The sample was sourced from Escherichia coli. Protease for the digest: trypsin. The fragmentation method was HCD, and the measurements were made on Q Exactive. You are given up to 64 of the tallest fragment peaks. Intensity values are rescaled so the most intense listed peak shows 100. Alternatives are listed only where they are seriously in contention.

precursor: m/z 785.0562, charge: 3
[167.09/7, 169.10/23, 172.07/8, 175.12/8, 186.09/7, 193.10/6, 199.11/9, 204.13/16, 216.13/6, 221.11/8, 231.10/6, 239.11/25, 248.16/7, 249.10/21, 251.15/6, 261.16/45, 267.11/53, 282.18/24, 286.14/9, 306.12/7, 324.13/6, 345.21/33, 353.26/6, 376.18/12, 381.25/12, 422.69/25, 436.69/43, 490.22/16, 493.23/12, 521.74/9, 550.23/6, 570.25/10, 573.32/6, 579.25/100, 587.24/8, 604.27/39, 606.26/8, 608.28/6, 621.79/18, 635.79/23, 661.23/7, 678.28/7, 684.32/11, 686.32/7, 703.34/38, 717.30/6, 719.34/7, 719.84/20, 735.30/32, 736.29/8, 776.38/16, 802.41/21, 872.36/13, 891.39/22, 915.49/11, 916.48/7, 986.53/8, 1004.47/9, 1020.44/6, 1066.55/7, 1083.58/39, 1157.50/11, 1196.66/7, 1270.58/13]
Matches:
- HEGPEGAGHLGDLPALVVNNDGK[Carbamidomethyl]: moderate
- HEGPEGAGHLGDLPALVVNND[Carbamidomethyl]GK: very low
Observed mass: 2352.147 Da
Interpreted peaks (top candidate): 204.13 is y1, 261.16 is y2, 376.18 is y3, 490.22 is y4, 604.27 is y5, 703.34 is y6, 802.41 is y7, 915.49 is y8, 986.53 is y9, 1083.58 is y10, 1196.66 is y11, 267.11 is b2, 324.13 is b3, 550.23 is b5, 678.28 is b7, 735.30 is b8, 872.36 is b9, 436.69 is b9++, 493.23 is b10++, 521.74 is b11++, 1157.50 is b12, 579.25 is b12++, 1270.58 is b13, 635.79 is b13++, 684.32 is b14++, 719.84 is b15++, 776.38 is b16++, 587.24 is y5-NH3, 1066.55 is y10-NH3, 249.10 is b2-H2O, 306.12 is b3-H2O, 570.25 is b12-H2O++, 239.11 is a2, 169.10 is internal PA, 186.09 is internal GAG, 251.15 is internal HL, 282.18 is internal LPA, 286.14 is internal LGD, 381.25 is internal PALV